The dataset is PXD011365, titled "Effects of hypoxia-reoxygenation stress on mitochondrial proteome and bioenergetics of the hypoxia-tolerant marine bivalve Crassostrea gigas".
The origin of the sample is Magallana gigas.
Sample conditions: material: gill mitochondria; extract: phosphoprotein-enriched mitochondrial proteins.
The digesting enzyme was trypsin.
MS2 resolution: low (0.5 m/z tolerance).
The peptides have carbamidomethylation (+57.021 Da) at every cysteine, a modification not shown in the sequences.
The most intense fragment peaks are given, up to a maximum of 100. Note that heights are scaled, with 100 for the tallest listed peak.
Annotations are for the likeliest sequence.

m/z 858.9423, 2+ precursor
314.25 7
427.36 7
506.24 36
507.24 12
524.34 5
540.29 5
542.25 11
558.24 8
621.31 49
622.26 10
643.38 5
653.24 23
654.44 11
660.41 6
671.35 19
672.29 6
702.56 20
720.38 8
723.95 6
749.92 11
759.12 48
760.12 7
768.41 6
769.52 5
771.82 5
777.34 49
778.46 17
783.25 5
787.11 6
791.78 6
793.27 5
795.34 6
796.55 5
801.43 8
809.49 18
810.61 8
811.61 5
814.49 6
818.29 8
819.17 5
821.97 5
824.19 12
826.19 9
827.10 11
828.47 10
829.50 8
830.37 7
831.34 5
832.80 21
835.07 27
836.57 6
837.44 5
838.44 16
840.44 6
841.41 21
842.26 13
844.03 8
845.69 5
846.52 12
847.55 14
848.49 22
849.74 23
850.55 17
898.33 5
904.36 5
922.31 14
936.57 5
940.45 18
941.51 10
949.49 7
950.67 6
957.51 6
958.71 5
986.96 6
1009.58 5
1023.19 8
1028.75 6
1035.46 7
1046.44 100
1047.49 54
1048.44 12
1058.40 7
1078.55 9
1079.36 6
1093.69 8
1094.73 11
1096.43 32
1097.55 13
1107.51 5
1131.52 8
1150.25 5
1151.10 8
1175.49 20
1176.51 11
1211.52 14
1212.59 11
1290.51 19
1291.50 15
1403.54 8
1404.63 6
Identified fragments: 506.24 (y_4); 621.31 (y_5 +D); 720.38 (y_6 +V); 777.34 (y_7 +G); 848.49 (y_8 +A); 949.49 (y_9 +T); 1046.44 (y_10 +P); 1175.49 (y_11 +E); 1290.51 (y_12 +D); 1403.54 (y_13 +L); 702.56 (y_13^2+); 759.12 (y_14^2+ +I); 314.25 (b_3 +TVI); 427.36 (b_4 +L); 542.25 (b_5 +D); 671.35 (b_6 +E); 768.41 (b_7 +P); 940.45 (b_9 +TA); 1096.43 (b_11 +GV); 1211.52 (b_12 +D); 524.34 (b_5-H2O); 653.24 (b_6-H2O); 1078.55 (b_11-H2O); 643.38 (a_6); 841.41 (a_8); 849.74 (precursor-H2O^2+); 507.24 (y_4 isotope); 622.26 (y_5 isotope); 654.44 (b_6-H2O isotope); 672.29 (b_6 isotope); 778.46 (y_7 isotope); 941.51 (b_9 isotope); 1047.49 (y_10 isotope); 1079.36 (b_11-H2O isotope); 1097.55 (b_11 isotope); 1176.51 (y_11 isotope); 1212.59 (b_12 isotope); 1291.50 (y_12 isotope); 1404.63 (y_13 isotope)
Shortlist:
1. TVILDEPTAGVDPYAR [very strong]
Modifications: none
Elemental formula: C76H121N19O26
Error: -1.7 ppm
Share of listed intensity explained: 60%
Bonds covered: 11 of 15
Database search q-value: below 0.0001
Order not shown by the fragments: T1-V2, P13-R16